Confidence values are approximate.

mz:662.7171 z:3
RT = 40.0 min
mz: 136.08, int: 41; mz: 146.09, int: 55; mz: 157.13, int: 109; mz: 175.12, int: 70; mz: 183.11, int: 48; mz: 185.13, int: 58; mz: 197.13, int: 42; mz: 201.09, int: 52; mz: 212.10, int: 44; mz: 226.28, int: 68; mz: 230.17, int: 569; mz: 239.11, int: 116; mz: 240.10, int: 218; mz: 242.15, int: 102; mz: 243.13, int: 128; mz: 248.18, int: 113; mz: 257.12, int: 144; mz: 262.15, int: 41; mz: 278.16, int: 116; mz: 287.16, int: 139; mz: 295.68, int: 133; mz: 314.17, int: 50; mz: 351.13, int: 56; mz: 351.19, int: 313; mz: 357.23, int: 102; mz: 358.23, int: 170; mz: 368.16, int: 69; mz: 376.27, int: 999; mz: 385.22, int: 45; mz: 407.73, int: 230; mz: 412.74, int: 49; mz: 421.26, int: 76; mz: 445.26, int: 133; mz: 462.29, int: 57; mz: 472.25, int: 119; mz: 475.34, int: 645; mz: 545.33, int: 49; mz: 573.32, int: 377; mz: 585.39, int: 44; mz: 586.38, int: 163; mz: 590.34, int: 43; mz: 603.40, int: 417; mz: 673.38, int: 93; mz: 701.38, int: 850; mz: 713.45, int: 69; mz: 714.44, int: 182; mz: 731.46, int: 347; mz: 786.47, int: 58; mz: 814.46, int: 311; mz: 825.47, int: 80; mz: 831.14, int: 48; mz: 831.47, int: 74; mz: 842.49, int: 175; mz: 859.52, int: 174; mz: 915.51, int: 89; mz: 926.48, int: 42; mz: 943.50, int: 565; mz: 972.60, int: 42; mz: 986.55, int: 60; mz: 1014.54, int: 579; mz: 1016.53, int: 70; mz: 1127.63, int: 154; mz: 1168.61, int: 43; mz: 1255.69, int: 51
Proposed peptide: (+229.16)-QSQQLEALQQQVK(+229.16) - very strong
Mods: a TMT 6/10/11-plex tag on the N-terminus and a TMT 6/10/11-plex tag on K13; Formula: C80[13C]8H150N22[15N]2O27; Monoisotopic mass: 1985.1311 Da; Precursor error: -0.8 ppm; Explained intensity: 74%; Bond coverage: 12 of 12; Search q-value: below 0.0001; Neutral mass: 1985.129 Da; Residues the ladder does not order: none
Annotation:
m/z 157.13: internal AL-CO
m/z 185.13: internal AL
m/z 201.09: internal EA
m/z 230.17: tag ion
m/z 242.15: internal QL
m/z 243.13: internal LE
m/z 257.12: internal QQ
m/z 314.17: internal LEA
m/z 358.23: b1
m/z 376.27: y1
m/z 445.26: b2
m/z 475.34: y2
m/z 545.33: a3
m/z 573.32: b3
m/z 586.38: y3-NH3
m/z 603.40: y3
m/z 673.38: a4
m/z 701.38: b4
m/z 713.45: y4-H2O
m/z 714.44: y4-NH3
m/z 731.46: y4
m/z 786.47: a5
m/z 814.46: b5
m/z 842.49: y5-NH3
m/z 859.52: y5
m/z 915.51: a6
m/z 926.48: b6-NH3
m/z 943.50: b6
m/z 972.60: y6
m/z 986.55: a7
m/z 1014.54: b7
m/z 1127.63: b8
m/z 1255.69: b9

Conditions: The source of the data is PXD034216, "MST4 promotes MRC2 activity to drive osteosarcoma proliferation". Taxon: Homo sapiens. Recorded for this sample: strain: SaOS-2; material: osteosarcoma cells; tmt mix: MST4 overexpression and empty vector control, three replicates each. Digestion: trypsin. Tandem mass spectra were obtained on Orbitrap Fusion by means of HCD fragmentation.